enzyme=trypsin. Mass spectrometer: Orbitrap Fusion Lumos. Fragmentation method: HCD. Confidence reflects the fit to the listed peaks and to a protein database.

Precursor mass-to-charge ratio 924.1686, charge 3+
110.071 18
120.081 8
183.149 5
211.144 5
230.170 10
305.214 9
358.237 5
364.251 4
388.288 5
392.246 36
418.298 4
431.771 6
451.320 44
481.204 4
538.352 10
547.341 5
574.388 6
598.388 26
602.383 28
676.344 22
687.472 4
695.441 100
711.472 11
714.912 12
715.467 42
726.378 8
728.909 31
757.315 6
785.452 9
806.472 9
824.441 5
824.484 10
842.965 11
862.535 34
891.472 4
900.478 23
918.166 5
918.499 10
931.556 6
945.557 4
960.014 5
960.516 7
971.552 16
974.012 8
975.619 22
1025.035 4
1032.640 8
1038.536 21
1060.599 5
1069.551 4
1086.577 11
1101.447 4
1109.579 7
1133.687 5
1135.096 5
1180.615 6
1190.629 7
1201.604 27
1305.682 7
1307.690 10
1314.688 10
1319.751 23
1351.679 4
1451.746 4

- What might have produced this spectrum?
  #1 [TMTpro]-SPIIFIGTGEHIDDFEPFK[TMTpro] - 99%

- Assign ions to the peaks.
  y1+	451.320
y2+	598.388
y3+	695.441
y4+	824.484
y5+	971.552
y6+	1086.577
y7+	1201.604
y8+	1314.688
y9+	1451.746
y9++	726.378
b1+	392.246
b3+	602.383
b4+	715.467
b5+	862.535
b6+	975.619
b7+	1032.640
b8+	1133.687
b10+	1319.751
b11++	728.909
b12++	785.452
b13++	842.965
b14++	900.478
b15++	974.012
b16++	1038.536
y4-H2O+	806.472
y6-NH3+	1069.551
b14-H2O++	891.472
a1+	364.251
a3+	574.388
a4+	687.472
precursor-H2O+++	918.166
precursor-NH3+++	918.499
int PI-CO	183.149
int PI	211.144
int HIDD	481.204
imm(H)	110.071
imm(F)	120.081
tag ion	305.214

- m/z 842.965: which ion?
  mz=842.965; ion=b13++; description=the first 13 residues (SPIIFIGTGEHID), charge 2+

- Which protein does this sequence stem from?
  Signal recognition particle subunit SRP54 (SRP54, P61011), residues 268 to 286.

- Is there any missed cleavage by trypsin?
  Missed cleavages: none.